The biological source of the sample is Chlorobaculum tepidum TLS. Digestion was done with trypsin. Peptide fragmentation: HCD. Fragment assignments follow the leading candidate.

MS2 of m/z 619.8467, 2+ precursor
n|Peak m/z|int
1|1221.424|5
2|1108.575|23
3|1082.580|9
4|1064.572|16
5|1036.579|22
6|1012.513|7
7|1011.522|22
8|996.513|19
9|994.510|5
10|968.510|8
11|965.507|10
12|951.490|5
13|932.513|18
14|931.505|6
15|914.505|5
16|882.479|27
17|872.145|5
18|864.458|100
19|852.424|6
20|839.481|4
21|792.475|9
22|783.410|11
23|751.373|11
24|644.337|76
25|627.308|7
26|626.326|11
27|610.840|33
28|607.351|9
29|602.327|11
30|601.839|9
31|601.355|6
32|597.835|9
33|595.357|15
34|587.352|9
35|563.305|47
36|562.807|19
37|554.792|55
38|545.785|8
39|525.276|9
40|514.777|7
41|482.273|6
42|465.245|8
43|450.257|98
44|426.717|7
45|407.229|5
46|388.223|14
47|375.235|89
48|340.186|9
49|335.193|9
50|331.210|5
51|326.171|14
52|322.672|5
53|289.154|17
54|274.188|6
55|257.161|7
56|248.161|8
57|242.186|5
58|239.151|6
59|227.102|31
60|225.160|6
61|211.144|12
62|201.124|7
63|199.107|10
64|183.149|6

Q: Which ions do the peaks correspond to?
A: 183.149 (a(2)); 199.107 (internal PE-CO); 201.124 (internal TV); 211.144 (b(2)); 227.102 (internal PE); 257.161 (y(2)-NH3); 274.188 (y(2)); 322.672 (y(6) 2+); 326.171 (internal PEV); 340.186 (b(3)); 375.235 (y(3)); 450.257 (y(8) 2+); 482.273 (internal PEVR); 514.777 (y(9) 2+); 554.792 (y(10)-NH3 2+); 563.305 (y(10) 2+); 595.357 (b(5)); 610.840 (prec-H2O 2+); 626.326 (y(6)-H2O); 627.308 (y(6)-NH3); 644.337 (y(6)); 783.410 (y(7)-NH3); 864.458 (b(8)); 882.479 (y(8)-NH3); 965.507 (b(9)); 1011.522 (y(9)-NH3); 1036.579 (a(10)); 1064.572 (b(10)); 1108.575 (y(10)-NH3)

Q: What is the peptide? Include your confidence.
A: IPEVRPGDTVR
Confidence: firm

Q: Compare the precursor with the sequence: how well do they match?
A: m/z calculated: 619.8462. Resulting error: +0.8 ppm.

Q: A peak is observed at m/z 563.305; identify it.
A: The identity of the m/z 563.305 peak is y(10) 2+: the last 10 residues (PEVRPGDTVR), charge 2+.

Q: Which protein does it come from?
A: Large ribosomal subunit protein bL19 (rplS, Q8KD91), residues 17 to 27.

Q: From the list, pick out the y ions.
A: y2, y3, y6, y8, y9 and y10.